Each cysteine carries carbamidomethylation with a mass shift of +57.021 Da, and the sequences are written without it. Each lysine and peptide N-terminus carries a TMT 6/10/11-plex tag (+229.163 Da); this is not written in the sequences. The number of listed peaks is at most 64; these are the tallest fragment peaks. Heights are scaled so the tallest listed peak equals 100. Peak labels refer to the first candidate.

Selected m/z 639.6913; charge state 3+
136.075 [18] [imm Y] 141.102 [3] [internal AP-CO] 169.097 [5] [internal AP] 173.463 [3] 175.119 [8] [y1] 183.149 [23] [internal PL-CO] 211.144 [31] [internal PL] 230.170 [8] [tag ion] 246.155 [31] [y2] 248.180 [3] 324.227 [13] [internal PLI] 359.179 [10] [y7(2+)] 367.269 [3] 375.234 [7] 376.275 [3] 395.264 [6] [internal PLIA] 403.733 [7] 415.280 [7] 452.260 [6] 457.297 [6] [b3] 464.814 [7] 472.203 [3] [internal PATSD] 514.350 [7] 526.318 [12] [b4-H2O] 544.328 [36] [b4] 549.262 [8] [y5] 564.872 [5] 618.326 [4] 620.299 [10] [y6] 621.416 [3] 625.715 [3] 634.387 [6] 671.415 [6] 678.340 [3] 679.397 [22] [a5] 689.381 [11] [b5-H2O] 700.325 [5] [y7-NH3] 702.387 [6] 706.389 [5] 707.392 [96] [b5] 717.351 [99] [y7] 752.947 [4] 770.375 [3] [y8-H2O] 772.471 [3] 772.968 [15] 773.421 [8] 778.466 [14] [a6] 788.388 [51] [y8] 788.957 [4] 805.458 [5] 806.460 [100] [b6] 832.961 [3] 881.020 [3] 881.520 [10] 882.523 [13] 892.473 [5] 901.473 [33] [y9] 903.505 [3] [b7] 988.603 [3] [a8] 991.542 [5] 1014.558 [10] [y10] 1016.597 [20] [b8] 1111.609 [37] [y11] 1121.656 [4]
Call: GGLSYVPLIAPATSDAR, 0.99
Modified residues: only the fixed ones | Chemical formula: C83[13C]4H142N21[15N]O26 | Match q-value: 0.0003 | Organism: Chaetomium thermophilum | Neutral mass: 1916.052 Da | Stretches of unproven order: G1-L3, T13-D15
Likely also present: IKEVVTLTSDLSR, 3+, precursor 640.39. Ions: y3 375.234, y6 678.340, y8 892.473, y9 991.542

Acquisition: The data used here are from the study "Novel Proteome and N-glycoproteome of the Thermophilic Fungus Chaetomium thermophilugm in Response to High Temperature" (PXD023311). The biological material was derived from Thermochaetoides thermophila. Sample details: strain: CGMCC 3.17990; material: mycelium; medium: CCM medium; time: 3 days growth; temperature: 30, 50 and 55 °C mixed in one TMT set; fraction: 1. Digestion protease: trypsin. Acquired on Q Exactive Plus with HCD.